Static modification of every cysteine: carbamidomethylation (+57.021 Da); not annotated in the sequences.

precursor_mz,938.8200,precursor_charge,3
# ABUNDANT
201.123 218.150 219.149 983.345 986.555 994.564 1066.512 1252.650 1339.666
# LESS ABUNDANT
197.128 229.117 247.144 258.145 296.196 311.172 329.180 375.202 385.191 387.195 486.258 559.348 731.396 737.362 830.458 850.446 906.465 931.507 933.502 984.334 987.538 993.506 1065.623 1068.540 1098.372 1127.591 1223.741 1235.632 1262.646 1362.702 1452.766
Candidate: KFEQGFITDPVVLSPSHTVGDVLEAK selected as M+1, probability 0.90
Modified residues: none | Molecular formula: C128H201N31O40 | Theoretical neutral mass: 2812.4647 Da | Matched intensity: 49% | Taxon: Homo sapiens
Peak annotations: 197.128 -> internal PV | 201.123 -> y2-17 | 218.150 -> y2 | 258.145 -> internal TVG | 296.196 -> internal PVV | 329.180 -> y3-18 | 559.348 -> y5 | 731.396 -> y7 | 737.362 -> b6 | 830.458 -> y8 | 850.446 -> b7 | 931.507 -> y9 | 1066.512 -> b9 | 1235.632 -> y12-17 | 1252.650 -> y12 | 1262.646 -> b11 | 1339.666 -> y13 | 1452.766 -> y14

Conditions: The sample was prepared from Homo sapiens. Sample conditions: material: eutopic endometrial stromal cells; method: SILAC spike-in standard, Q Exactive LC-MS/MS. Enzyme: trypsin. Which fragmentation method? HCD.